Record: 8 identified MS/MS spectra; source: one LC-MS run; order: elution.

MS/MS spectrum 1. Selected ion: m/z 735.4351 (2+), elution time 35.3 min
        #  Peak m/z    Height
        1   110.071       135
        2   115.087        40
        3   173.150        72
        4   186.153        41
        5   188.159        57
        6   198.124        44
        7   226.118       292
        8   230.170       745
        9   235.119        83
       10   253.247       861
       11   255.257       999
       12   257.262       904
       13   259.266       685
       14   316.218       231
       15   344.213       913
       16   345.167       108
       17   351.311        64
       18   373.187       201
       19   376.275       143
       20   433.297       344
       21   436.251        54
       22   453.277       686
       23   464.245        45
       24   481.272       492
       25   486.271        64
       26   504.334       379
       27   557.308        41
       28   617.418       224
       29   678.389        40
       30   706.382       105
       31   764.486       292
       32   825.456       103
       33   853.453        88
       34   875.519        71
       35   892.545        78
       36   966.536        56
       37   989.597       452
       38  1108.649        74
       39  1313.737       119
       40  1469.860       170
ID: [TMT6plex]-NHPQFLAGK[TMT6plex] (99%)
Modified residues: a TMT 6/10/11-plex tag on the N-terminus and a TMT 6/10/11-plex tag on K9
Monoisotopic mass: 1468.8556 Da
Residues whose order the peaks leave open: none
Identified fragments:
* 344.21 = b1
* 230.17 = whole tag
* 453.28 = a2
* 481.27 = b2
* 989.60 = y7
* 504.33 = y3
* 433.30 = y2
* 226.12 = PQ internal
* 764.49 = y5
* 316.22 = a1
* 617.42 = y4
* 373.19 = PQF internal
* 1469.86 = prec
* 376.28 = y1
* 110.07 = immonium H
* 706.38 = b4
* 825.46 = a5
* 853.45 = b5
* 235.12 = HP internal
* 892.55 = y6
* 875.52 = y6-NH3
* 486.27 = PQFL internal
* 966.54 = b6
* 464.25 = b2-NH3
* 198.12 = PQ-CO internal
* 557.31 = PQFLA internal
* 678.39 = a4

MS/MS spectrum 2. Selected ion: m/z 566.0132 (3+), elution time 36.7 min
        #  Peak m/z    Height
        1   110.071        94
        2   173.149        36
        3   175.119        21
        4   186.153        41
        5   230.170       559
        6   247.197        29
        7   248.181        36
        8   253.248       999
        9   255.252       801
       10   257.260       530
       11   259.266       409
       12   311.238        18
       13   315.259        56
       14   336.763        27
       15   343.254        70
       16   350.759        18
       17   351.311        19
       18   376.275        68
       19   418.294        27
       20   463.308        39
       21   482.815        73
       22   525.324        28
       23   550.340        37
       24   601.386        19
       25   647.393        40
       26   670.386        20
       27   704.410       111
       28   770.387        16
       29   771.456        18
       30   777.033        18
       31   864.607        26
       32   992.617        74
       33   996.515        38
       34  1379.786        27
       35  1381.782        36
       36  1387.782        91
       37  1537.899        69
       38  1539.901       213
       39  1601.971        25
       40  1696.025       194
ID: [TMT6plex]-IK[TMT6plex]YEGPSSK[TMT6plex] (90%)
Modified residues: a TMT 6/10/11-plex tag on the N-terminus, a TMT 6/10/11-plex tag on K2 and a TMT 6/10/11-plex tag on K9
Monoisotopic mass: 1695.0176 Da
Residues whose order the peaks leave open: Y3-E4
Identified fragments:
* 230.17 = whole tag
* 1696.03 = prec
* 704.41 = y5
* 992.62 = b4
* 343.25 = b1
* 376.28 = y1
* 315.26 = a1
* 647.39 = y4
* 463.31 = y2
* 996.52 = y7
* 550.34 = y3
* 525.32 = b5^2+
* 350.76 = b2^2+

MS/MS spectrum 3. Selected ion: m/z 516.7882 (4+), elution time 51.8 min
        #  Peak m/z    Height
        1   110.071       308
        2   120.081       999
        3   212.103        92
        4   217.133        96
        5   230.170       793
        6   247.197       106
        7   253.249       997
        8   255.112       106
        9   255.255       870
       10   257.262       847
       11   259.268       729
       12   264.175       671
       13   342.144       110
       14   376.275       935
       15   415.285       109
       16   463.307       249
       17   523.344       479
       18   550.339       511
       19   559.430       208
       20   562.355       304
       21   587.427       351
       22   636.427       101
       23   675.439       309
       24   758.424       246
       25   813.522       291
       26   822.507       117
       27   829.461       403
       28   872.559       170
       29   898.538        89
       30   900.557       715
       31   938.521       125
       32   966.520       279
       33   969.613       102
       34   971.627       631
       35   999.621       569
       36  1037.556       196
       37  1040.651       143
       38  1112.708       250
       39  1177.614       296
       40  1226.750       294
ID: [TMT6plex]-SQALEAHAASFAQFK[TMT6plex] (90%)
Modified residues: a TMT 6/10/11-plex tag on the N-terminus and a TMT 6/10/11-plex tag on K15
Monoisotopic mass: 2063.1206 Da
Residues whose order the peaks leave open: S1-E5, A9-Q13
Identified fragments:
* 120.08 = immonium F
* 376.28 = y1
* 230.17 = whole tag
* 523.34 = y2
* 829.46 = b6
* 110.07 = immonium H
* 1177.61 = b10-H2O
* 966.52 = b7
* 758.42 = b5
* 1037.56 = b8
* 938.52 = y6-H2O

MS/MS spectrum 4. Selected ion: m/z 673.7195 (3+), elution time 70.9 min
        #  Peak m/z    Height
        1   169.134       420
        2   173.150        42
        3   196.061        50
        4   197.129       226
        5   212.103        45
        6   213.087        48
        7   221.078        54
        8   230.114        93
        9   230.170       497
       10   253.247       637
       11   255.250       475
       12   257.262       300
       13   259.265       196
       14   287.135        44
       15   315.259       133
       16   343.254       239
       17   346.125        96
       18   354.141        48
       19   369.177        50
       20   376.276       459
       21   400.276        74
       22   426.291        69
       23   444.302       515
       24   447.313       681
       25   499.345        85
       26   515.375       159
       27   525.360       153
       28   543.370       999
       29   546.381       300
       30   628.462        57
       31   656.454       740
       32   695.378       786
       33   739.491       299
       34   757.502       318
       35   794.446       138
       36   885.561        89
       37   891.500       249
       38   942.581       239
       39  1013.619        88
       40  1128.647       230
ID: [+229.1629]-ITVITQGADPVC[+45.9877]VAK[+229.1629] (90%)
Identified fragments:
* 543.37 = b3
* 695.38 = y4
* 656.45 = b4
* 447.31 = y2
* 444.30 = b2
* 230.17 = whole tag
* 376.28 = y1
* 169.13 = PV-CO internal
* 757.50 = b5
* 546.38 = y3
* 739.49 = b5-H2O
* 891.50 = y6
* 343.25 = b1
* 942.58 = b7
* 1128.65 = b9
* 197.13 = PV internal
* 515.38 = a3
* 525.36 = b3-H2O
* 794.45 = y5
* 315.26 = a1
* 346.13 = PVC[+45.9877] internal
* 230.11 = TQ internal
* 885.56 = b6
* 1013.62 = b8
* 426.29 = b2-H2O
* 628.46 = a4
* 213.09 = DP internal
* 212.10 = TQ-H2O internal
* 287.14 = TQG internal

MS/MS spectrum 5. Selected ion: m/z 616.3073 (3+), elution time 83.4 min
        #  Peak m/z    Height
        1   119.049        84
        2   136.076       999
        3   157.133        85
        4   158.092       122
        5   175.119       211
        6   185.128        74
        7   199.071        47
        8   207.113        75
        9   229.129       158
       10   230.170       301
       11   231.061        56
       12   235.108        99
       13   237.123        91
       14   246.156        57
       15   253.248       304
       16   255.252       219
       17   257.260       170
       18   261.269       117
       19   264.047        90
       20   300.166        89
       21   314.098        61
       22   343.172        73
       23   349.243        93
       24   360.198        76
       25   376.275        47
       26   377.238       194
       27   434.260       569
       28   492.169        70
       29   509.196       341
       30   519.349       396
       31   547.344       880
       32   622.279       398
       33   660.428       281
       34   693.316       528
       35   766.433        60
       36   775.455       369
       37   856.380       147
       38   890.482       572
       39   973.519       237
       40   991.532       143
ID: [+229.1629]-FGILDDTYALC[+45.9877]NAR (90%)
Identified fragments:
* 136.08 = immonium Y
* 547.34 = b3
* 890.48 = b6
* 434.26 = b2
* 693.32 = y6
* 622.28 = y5
* 519.35 = a3
* 775.46 = b5
* 509.20 = y4
* 230.17 = whole tag
* 660.43 = b4
* 973.52 = b7-H2O
* 175.12 = y1
* 377.24 = b1
* 229.13 = y2-NH3
* 856.38 = y7
* 991.53 = b7
* 158.09 = y1-NH3
* 235.11 = YA internal
* 349.24 = a1
* 264.05 = C[+45.9877]N internal
* 157.13 = AL-CO internal
* 360.20 = y3
* 207.11 = YA-CO internal
* 185.13 = AL internal
* 343.17 = y3-NH3
* 492.17 = y4-NH3
* 246.16 = y2
* 231.06 = DD internal

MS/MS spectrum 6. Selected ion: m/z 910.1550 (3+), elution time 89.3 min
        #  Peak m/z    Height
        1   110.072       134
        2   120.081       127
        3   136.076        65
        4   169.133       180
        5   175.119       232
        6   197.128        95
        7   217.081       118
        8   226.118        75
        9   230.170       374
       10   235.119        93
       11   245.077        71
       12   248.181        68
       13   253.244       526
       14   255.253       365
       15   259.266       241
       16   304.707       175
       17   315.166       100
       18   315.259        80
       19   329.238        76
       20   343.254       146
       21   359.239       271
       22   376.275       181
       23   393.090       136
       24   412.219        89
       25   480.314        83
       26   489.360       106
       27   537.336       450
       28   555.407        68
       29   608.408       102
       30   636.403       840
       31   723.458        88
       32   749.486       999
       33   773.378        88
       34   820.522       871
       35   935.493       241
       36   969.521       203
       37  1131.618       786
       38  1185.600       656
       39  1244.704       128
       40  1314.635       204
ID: [+229.1629]-IHGVLAC[+45.9877]TDEAVLPVSQVFDAIR (90%)
Identified fragments:
* 749.49 = b5
* 820.52 = b6
* 636.40 = b4
* 1131.62 = y10
* 1185.60 = b9
* 537.34 = b3
* 230.17 = whole tag
* 359.24 = y3
* 935.49 = y8
* 175.12 = y1
* 1314.64 = b10
* 969.52 = b7
* 169.13 = PV-CO internal
* 343.25 = b1
* 110.07 = immonium H
* 1244.70 = y11
* 120.08 = immonium F
* 217.08 = TD internal
* 608.41 = a4
* 315.17 = VSQ internal
* 197.13 = PV internal
* 412.22 = PVSQ internal
* 480.31 = b2
* 315.26 = a1
* 245.08 = DE internal

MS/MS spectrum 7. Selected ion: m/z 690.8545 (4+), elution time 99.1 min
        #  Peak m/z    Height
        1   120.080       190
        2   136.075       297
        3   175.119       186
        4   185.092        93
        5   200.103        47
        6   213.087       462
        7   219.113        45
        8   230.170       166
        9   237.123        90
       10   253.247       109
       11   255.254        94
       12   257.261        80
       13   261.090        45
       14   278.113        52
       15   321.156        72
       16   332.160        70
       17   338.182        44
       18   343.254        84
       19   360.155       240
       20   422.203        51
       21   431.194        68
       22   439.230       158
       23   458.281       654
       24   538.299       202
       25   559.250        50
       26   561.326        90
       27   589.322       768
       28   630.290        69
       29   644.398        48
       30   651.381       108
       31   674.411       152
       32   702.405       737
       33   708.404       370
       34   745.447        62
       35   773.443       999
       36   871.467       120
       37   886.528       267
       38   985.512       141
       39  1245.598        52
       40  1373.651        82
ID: [TMT6plex]-LDMIAIPDFAAGAMENYGLVTYR (99%)
Modified residues: a TMT 6/10/11-plex tag on the N-terminus
Monoisotopic mass: 2759.3865 Da
Residues whose order the peaks leave open: P7-A11, G12-A13, M14-E15
Identified fragments:
* 773.44 = b5
* 589.32 = b3
* 702.41 = b4
* 458.28 = b2
* 213.09 = PD internal
* 708.40 = y6
* 136.08 = immonium Y
* 886.53 = b6
* 360.16 = PDF internal
* 538.30 = y4
* 120.08 = immonium F
* 175.12 = y1
* 230.17 = whole tag
* 439.23 = y3
* 674.41 = a4
* 985.51 = y8
* 871.47 = y7
* 651.38 = y5
* 185.09 = PD-CO internal
* 561.33 = a3
* 343.25 = b1
* 1373.65 = y12
* 321.16 = y2-NH3
* 431.19 = DMIA internal
* 745.45 = a5
* 1245.60 = y10
* 278.11 = NY internal
* 422.20 = y3-NH3
* 559.25 = PDFAAG internal
* 200.10 = AAG internal
* 261.09 = ME internal
* 219.11 = FA internal
* 338.18 = y2

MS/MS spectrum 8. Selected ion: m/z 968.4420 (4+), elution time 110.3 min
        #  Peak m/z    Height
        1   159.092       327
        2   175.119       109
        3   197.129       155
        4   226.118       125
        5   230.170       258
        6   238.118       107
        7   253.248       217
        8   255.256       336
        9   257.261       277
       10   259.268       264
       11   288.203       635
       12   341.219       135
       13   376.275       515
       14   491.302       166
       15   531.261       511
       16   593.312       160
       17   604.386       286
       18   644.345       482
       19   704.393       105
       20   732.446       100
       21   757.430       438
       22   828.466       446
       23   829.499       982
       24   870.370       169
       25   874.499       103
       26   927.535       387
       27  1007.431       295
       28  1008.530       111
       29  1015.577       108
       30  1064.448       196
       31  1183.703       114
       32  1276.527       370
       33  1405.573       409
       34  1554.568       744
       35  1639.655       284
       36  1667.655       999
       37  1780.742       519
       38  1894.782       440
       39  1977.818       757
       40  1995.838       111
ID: [+229.1629]-TFDC[+45.9877]QHGPDEC[+45.9877]LLNTVEAC[+45.9877]AIDIWPQLDK[+229.1629] (90%)
Identified fragments:
* 1667.66 = b12
* 829.50 = y5
* 1977.82 = b15-H2O
* 1554.57 = b11
* 1780.74 = b13
* 376.28 = y1
* 1894.78 = b14
* 1405.57 = b10
* 1276.53 = b9
* 159.09 = immonium W
* 1007.43 = b6
* 604.39 = y3
* 1639.66 = a12
* 230.17 = whole tag
* 1064.45 = b7
* 870.37 = b5
* 491.30 = y2
* 593.31 = b3
* 341.22 = LLN internal
* 226.12 = PQ internal
* 1995.84 = b15
* 1015.58 = y6
* 732.45 = y4

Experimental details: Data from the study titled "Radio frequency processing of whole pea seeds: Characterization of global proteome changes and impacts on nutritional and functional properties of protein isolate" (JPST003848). Material from Lathyrus oleraceus subsp. oleraceus was analysed. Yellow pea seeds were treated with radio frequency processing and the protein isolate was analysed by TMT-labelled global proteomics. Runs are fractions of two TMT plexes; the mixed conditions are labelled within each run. Recorded for this sample: material: seed protein isolate. The protease used was trypsin. Recorded on Q Exactive.